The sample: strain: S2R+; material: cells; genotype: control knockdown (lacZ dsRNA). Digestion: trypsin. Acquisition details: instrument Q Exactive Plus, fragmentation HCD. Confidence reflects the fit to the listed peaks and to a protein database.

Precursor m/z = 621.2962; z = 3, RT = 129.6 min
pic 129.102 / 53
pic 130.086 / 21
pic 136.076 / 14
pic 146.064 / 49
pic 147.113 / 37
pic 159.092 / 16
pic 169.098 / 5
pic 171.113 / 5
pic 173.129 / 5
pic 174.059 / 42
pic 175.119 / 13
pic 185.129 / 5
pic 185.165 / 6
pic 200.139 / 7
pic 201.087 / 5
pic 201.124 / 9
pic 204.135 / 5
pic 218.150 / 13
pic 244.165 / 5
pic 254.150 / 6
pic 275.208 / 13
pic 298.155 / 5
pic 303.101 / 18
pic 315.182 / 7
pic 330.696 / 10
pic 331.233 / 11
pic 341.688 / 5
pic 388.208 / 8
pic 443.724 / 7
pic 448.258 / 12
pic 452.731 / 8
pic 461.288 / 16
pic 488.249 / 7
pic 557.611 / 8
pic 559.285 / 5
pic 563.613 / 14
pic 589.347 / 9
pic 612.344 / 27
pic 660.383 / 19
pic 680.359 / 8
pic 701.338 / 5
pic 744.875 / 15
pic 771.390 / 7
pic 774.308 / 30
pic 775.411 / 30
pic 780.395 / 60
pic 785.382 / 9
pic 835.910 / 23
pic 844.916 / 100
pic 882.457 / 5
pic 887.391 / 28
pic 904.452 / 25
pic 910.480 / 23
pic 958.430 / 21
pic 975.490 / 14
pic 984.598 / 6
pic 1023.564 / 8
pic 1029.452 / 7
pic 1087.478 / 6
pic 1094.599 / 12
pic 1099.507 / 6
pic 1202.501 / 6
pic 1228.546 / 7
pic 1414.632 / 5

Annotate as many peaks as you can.
y1-H2O at 129.102, y1-NH3 at 130.086, a1 at 146.064, y1 at 147.113, imm(W) at 159.092, b1 at 174.059, internal-LA at 185.129, internal-EA at 201.087, y2 at 275.208, b2 at 303.101, internal-WK at 315.182, y5 2+ at 330.696, y6 2+ at 388.208, y7-H2O 2+ at 443.724, y7 2+ at 452.731, y3 at 461.288, y8 2+ at 488.249, y14 3+ at 563.613, y4 at 589.347, y5 at 660.383, y11 2+ at 680.359, y12 2+ at 744.875, y13-H2O 2+ at 771.390, b6 at 774.308, y6 at 775.411, y13 2+ at 780.395, y14-H2O 2+ at 835.910, y14 2+ at 844.916, b7 at 887.391, y7 at 904.452, b8 at 958.430, y8 at 975.490, b9 at 1087.478, b10 at 1202.501

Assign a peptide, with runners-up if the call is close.
[Acetyl]-MEAERDLAEDAQWKK
Probability correct: 0.99
Lower-ranked matches: nothing close